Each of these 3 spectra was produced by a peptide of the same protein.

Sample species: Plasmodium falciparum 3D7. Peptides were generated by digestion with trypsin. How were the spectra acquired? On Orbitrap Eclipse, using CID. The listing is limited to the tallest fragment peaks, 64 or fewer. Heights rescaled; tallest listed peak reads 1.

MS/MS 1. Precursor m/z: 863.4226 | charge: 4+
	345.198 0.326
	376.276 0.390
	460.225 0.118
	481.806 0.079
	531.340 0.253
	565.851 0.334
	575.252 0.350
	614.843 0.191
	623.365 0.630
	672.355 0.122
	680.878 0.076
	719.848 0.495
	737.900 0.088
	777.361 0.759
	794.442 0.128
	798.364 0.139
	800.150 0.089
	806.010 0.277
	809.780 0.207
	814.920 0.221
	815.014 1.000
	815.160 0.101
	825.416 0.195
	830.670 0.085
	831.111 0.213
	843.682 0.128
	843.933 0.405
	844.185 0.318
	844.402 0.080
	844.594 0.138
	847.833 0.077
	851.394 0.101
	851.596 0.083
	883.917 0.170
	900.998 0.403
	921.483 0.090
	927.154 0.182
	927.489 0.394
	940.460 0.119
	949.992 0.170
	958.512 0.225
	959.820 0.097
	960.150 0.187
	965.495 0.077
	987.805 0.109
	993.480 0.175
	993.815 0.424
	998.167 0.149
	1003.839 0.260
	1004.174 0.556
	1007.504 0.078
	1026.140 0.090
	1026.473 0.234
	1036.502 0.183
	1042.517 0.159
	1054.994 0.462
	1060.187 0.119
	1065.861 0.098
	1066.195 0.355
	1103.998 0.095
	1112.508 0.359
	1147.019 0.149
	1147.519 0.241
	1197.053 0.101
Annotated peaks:
  376.276 y1
  481.806 y4 2+
  531.340 y5 2+
  614.843 y6 2+
  672.355 y7 2+
  949.992 y12 2+
  1007.504 y13 2+
  959.820 y18 3+
  998.167 y19 3+
  1036.502 y20 3+
  565.851 y6-H3PO4 2+
  623.365 y7-H3PO4 2+
  680.878 y8-H3PO4 2+
  737.900 y9-H3PO4 2+
  794.442 y10-H3PO4 2+
  900.998 y12-H3PO4 2+
  958.512 y13-H3PO4 2+
  960.150 y18 3+ 13C
Proposed sequence: (tmt)-NDDNYK(tmt)NDDNVINDDS(ph)VK(tmt)NDK(tmt)
ID confidence: firm, 99%
Alternative assignments: nothing close

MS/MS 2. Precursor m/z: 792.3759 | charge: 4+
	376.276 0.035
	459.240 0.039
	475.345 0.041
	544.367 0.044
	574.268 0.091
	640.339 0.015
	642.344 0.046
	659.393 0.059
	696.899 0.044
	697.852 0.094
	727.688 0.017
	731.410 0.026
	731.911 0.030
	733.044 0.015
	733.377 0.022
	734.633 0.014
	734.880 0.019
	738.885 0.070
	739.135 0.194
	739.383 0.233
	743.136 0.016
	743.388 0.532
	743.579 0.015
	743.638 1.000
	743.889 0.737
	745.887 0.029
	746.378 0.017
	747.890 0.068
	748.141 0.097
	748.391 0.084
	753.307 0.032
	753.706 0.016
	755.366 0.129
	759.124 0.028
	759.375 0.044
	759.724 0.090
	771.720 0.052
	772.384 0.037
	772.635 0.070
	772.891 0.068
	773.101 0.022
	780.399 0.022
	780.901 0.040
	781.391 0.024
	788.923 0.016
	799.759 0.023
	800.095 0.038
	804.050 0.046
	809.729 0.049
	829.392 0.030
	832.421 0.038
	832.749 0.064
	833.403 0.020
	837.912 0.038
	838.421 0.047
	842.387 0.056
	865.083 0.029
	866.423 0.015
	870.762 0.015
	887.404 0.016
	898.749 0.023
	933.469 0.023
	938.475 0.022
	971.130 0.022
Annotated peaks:
  376.276 y1
  475.345 y2
  642.344 y3
  745.887 y8 2+
  829.392 y9 2+
  865.083 y15 3+
  459.240 b2
  574.268 b3
  640.339 b7 2+
  697.852 b8 2+
  755.366 b9 2+
  727.688 b12 3+
  804.050 b14 3+
  842.387 b15 3+
  544.367 y3-H3PO4
  659.393 y4-H3PO4
  696.899 y8-H3PO4 2+
  780.399 y9-H3PO4 2+
  837.912 y10-H3PO4 2+
  780.901 y9-H3PO4 2+ 13C
  838.421 y10-H3PO4 2+ 13C
Proposed sequence: (tmt)-NDDSFK(tmt)NDDS(ph)FK(tmt)NDDS(ph)VK(tmt)
ID confidence: firm, 99%
Alternative assignments: nothing close

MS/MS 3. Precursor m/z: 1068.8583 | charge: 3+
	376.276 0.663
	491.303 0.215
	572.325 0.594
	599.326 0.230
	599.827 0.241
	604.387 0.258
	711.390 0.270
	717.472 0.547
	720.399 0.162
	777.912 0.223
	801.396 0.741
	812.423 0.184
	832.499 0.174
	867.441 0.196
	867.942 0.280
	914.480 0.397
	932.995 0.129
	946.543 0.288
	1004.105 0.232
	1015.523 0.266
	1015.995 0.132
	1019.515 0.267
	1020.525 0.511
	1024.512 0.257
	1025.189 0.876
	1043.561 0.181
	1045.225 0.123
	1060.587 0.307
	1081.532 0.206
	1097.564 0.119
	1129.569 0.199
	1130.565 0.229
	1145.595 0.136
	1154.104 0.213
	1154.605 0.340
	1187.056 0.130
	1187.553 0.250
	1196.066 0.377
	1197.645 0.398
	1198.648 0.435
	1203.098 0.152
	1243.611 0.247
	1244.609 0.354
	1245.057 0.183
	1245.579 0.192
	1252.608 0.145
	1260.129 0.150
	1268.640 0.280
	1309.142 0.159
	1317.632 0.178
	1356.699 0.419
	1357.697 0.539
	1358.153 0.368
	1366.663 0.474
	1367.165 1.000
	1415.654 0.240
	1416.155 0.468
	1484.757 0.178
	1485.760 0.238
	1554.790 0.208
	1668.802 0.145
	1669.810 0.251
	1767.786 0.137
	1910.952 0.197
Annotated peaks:
  376.276 y1
  491.303 y2
  604.387 y3
  717.472 y4
  832.499 y5
  946.543 y6
  1060.587 y7
  1197.645 y8
  599.326 y8 2+
  572.325 b3
  801.396 b5
  914.480 b6
  1015.523 b7
  1129.569 b8
  1243.611 b9
  1356.699 b10
  1484.757 b11
  1043.561 y7-NH3
  711.390 y10-NH3 2+
  1668.802 b13-H3PO4
  599.827 y8 2+ 13C
  1130.565 b8 13C
  1198.648 y8 13C
  1244.609 b9 13C
  1357.697 b10 13C
  1485.760 b11 13C
  1669.810 b13-H3PO4 13C
Proposed sequence: (tmt)-NLDNDITNNIQS(ph)DQIHNNDILDK(tmt)
ID confidence: firm, 99%
Alternative assignments: nothing close

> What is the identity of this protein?
Probable cytosolic iron-sulfur protein assembly protein CIAO1 homolog (PF3D7_1209400, Q8I5V5).

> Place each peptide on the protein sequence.
NDDSFKNDDSFKNDDSVK (186-203), NDDNYKNDDNVINDDSVKNDK (252-272), NLDNDITNNIQSDQIHNNDILDK (623-645).

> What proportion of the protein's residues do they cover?
Out of 792 residues, 62; that is 8%.